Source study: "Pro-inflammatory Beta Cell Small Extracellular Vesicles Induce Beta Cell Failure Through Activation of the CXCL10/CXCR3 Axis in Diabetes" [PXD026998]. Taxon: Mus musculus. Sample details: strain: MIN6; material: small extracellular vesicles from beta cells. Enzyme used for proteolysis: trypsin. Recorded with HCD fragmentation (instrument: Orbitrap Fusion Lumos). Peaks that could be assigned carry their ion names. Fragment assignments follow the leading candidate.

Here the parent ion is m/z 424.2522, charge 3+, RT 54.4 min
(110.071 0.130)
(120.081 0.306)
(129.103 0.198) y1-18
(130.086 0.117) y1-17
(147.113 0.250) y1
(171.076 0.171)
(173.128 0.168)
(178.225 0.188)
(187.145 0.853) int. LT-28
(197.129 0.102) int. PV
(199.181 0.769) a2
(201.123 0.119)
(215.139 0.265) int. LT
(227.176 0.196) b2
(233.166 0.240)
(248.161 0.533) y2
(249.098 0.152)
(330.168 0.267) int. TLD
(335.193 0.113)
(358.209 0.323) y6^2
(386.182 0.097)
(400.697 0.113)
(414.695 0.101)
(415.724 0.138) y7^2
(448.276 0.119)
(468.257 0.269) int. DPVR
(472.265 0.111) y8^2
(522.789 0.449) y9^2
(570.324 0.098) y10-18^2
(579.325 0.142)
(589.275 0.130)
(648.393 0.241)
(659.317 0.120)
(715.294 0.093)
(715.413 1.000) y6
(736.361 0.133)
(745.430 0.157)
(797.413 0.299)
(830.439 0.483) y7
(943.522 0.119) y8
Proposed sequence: LLTLDPVRDTK (almost certain, 99%)
Modifications: none | Elemental formula: C56H99N15O18 | Precursor mass error: +4.3 ppm | Bond coverage: 6 of 10 | Organism: Mus musculus | Measured neutral mass: 1269.735 Da